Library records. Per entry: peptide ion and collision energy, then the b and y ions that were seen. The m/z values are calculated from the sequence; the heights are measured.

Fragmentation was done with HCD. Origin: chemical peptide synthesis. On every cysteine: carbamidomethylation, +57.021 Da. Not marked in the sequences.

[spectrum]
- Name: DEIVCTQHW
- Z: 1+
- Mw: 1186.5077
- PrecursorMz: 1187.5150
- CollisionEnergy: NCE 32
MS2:
(205.10 40) y(1)+
(245.08 280) b(2)+
(342.16 1000) y(2)+
(358.16 660) b(3)+
(457.23 350) b(4)+
(470.21 90) y(3)+
(571.26 220) y(4)+
(617.26 100) b(5)+
(718.31 60) b(6)+
(731.29 430) y(5)+
(830.36 160) y(6)+
(846.37 70) b(7)+
(943.45 60) y(7)+
(983.43 230) b(8)+
(1072.49 40) y(8)+

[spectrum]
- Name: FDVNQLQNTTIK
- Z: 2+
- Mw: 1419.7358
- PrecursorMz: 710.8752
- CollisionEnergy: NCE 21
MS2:
(147.11 340) y(1)+
(260.20 150) y(2)+
(263.10 470) b(2)+
(361.24 240) y(3)+
(362.17 360) b(3)+
(462.29 220) y(4)+
(473.27 40) y(8)++
(476.21 260) b(4)+
(530.29 290) y(9)++
(576.34 470) y(5)+
(579.83 810) y(10)++
(604.27 410) b(5)+
(637.34 90) y(11)++
(704.39 1000) y(6)+
(717.36 320) b(6)+
(817.48 860) y(7)+
(845.42 130) b(7)+
(945.54 380) y(8)+
(959.46 70) b(8)+
(1059.58 650) y(9)+
(1158.65 120) y(10)+
(1161.55 30) b(10)+
(1273.67 30) y(11)+
(1274.64 80) b(11)+

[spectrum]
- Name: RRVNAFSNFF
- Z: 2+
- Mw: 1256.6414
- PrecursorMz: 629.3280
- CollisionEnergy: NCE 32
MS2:
(166.09 310) y(1)+
(299.18 70) b(5)++
(313.15 330) y(2)+
(313.21 40) b(2)+
(372.72 140) b(6)++
(416.23 160) b(7)++
(473.25 1000) b(8)++
(526.32 60) b(4)+
(546.79 430) b(9)++
(597.36 60) b(5)+
(744.43 50) b(6)+
(831.46 60) b(7)+
(945.50 220) b(8)+
(1101.55 40) y(9)+

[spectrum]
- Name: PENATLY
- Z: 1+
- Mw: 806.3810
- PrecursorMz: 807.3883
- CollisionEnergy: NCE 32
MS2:
(227.10 510) b(2)+
(341.15 1000) b(3)+
(412.18 610) b(4)+
(513.23 330) b(5)+
(581.29 110) y(5)+
(626.31 70) b(6)+

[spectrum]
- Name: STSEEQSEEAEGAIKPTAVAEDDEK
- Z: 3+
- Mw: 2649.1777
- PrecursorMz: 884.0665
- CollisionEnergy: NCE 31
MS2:
(147.11 80) y(1)+
(189.09 440) b(2)+
(276.16 220) y(2)+
(391.18 90) y(3)+
(405.16 60) b(4)+
(506.21 130) y(4)+
(534.20 60) b(5)+
(537.75 40) y(10)++
(601.80 80) y(11)++
(635.25 60) y(5)+
(706.29 240) y(6)+
(722.37 110) y(14)++
(786.89 110) y(15)++
(805.36 140) y(7)+
(822.41 150) y(16)++
(876.39 80) y(8)+
(886.93 160) y(17)++
(951.45 220) y(18)++
(977.44 80) y(9)+
(994.97 540) y(19)++
(1059.00 150) y(20)++
(1074.49 1000) y(10)+
(1123.52 210) y(21)++
(1188.02 60) b(23)++
(1202.59 330) y(11)+
(1231.56 130) y(23)++
(1315.67 130) y(12)+
(1386.71 50) y(13)+
(1572.78 80) y(15)+
(1643.81 60) y(16)+

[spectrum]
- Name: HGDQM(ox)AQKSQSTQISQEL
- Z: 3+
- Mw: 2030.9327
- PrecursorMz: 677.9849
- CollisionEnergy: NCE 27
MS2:
(132.10 583) y(1)+
(195.09 83) b(2)+
(261.14 250) y(2)+
(310.11 125) b(3)+
(389.20 125) y(3)+
(476.24 292) y(4)+
(564.25 167) b(10)++
(585.21 208) b(5)+
(607.76 125) b(11)++
(624.83 125) y(11)++
(656.25 167) b(6)+
(722.32 1000) b(13)++
(778.86 750) b(14)++
(784.30 458) b(7)+
(822.38 208) b(15)++
(886.41 458) b(16)++
(950.93 333) b(17)++

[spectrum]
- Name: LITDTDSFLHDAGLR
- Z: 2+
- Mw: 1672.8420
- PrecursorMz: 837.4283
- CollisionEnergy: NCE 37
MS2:
(175.12 250) y(1)+
(227.18 370) b(2)+
(288.20 40) y(2)+
(328.22 40) b(3)+
(345.22 120) y(3)+
(391.22 40) y(7)++
(416.26 1000) y(4)+
(464.75 40) y(8)++
(508.27 80) y(9)++
(531.29 330) y(5)+
(616.31 70) y(11)++
(668.35 550) y(6)+
(673.82 30) y(12)++
(724.34 50) y(13)++
(781.43 400) y(7)+
(928.50 280) y(8)+
(1015.53 530) y(9)+
(1130.56 280) y(10)+
(1231.61 240) y(11)+
(1258.59 30) b(11)+
(1346.63 170) y(12)+
(1447.68 390) y(13)+